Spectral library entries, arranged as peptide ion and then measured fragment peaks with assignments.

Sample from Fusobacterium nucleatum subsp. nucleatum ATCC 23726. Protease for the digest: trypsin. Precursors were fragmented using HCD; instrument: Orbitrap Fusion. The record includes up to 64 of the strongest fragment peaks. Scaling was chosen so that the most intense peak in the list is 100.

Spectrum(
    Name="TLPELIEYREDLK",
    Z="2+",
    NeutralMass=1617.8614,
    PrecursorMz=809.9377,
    masses=np.array([136.076, 147.113, 159.092, 173.452, 175.119, 184.108, 185.092, 187.144, 199.108, 211.144, 212.103, 215.139, 227.103, 228.134, 230.114, 235.144, 240.135, 258.145, 260.197, 266.114, 283.141, 301.151, 333.193, 340.187, 341.219, 354.214, 355.198, 382.209, 383.193, 385.151, 400.220, 425.276, 470.334, 543.329, 695.340, 702.872, 806.374, 823.431, 902.441, 919.452, 929.499, 937.460, 952.473, 1040.569, 1048.507, 1050.549, 1057.592, 1065.555, 1101.533, 1145.545, 1178.638, 1220.655, 1242.662, 1259.679, 1264.592, 1270.675, 1276.639, 1287.676, 1289.670, 1307.681, 1319.723, 1359.679, 1390.756, 1404.733]),
    heights=np.array([21, 39, 28, 36, 10, 11, 14, 100, 39, 13, 21, 15, 93, 12, 28, 9, 14, 11, 46, 9, 29, 21, 22, 55, 10, 9, 17, 14, 9, 10, 15, 10, 33, 14, 8, 41, 9, 39, 9, 16, 13, 9, 40, 12, 9, 11, 76, 46, 23, 47, 42, 45, 11, 19, 15, 8, 8, 9, 8, 20, 14, 11, 21, 49]),
    ann=["imm. Y", "y1", "", "", "", "", "", "a2", "", "", "", "b2", "", "", "", "", "", "", "y2", "", "", "", "", "int(LPE)", "", "", "", "", "", "", "", "", "", "", "", "y11++", "", "y6", "", "", "", "", "y7", "", "", "", "", "y8", "", "", "y9", "", "", "", "", "", "", "", "y10-H2O", "y10", "", "b11", "", "y11"]
)
Probability correct: 99%